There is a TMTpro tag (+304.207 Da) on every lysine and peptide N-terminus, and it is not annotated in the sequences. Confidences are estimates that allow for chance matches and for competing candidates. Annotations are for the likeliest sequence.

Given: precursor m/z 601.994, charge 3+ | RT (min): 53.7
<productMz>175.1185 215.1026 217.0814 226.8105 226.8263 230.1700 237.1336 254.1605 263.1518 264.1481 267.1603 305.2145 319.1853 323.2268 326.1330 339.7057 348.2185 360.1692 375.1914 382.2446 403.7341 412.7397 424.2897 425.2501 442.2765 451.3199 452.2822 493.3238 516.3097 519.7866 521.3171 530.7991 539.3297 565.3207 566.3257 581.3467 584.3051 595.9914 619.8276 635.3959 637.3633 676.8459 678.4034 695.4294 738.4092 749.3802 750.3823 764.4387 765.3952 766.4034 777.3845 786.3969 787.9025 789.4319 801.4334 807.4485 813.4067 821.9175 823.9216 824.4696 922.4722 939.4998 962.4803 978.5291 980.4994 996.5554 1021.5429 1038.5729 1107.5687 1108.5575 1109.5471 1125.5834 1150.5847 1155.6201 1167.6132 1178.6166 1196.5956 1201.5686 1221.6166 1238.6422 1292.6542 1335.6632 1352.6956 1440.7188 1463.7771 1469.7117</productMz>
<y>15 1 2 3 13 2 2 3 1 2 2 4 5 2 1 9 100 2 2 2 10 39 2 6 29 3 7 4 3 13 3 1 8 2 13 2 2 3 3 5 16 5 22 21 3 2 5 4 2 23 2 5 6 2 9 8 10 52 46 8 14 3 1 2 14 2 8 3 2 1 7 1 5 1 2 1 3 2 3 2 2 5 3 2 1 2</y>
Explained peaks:
- y1 +R, 175.1185
- y4 +PGL, 442.2765
- y6 +PR, 695.4294
- y6^2, 348.2185
- y7 +E, 824.4696
- y7^2, 412.7397
- y8 +D, 939.4998
- y9 +V, 1038.5729
- y9^2, 519.7866
- y10 +E, 1167.6132
- y10^2, 584.3051
- y11 +A, 1238.6422
- y11^2, 619.8276
- y12 +N, 1352.6956
- y12^2, 676.8459
- b1 +F, 452.2822
- b2 +N, 566.3257
- b3 +A, 637.3633
- b4 +E, 766.4034
- b6 +VD, 980.4994
- b7 +E, 1109.5471
- y4-17, 425.2501
- y5-17, 581.3467
- y6-17, 678.4034
- y6-17^2, 339.7057
- y7-17, 807.4485
- y7-18^2, 403.7341
- y8-17, 922.4722
- y9-17, 1021.5429
- y10-17, 1150.5847
- y11-17, 1221.6166
- y12-17, 1335.6632
- b4-17, 749.3802
- b6-18, 962.4803
- b11-17^2, 750.3823
- a1, 424.2897
- a4, 738.4092
- p-18^3, 595.9914
- int VD, 215.1026
- int PR, 254.1605
- int PRPGL, 521.3171
- cleaved tag, 305.2145
Ranked matches:
  FNAEVDEPRPGLR - 99%
Chemical formula: C73[13C]7H127N21[15N]2O24
Monoisotopic mass: 1802.9600 Da
Residues the ladder does not order: P8-R9, P10-L12

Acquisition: The protease used was trypsin. Acquisition was done on Orbitrap Fusion Lumos.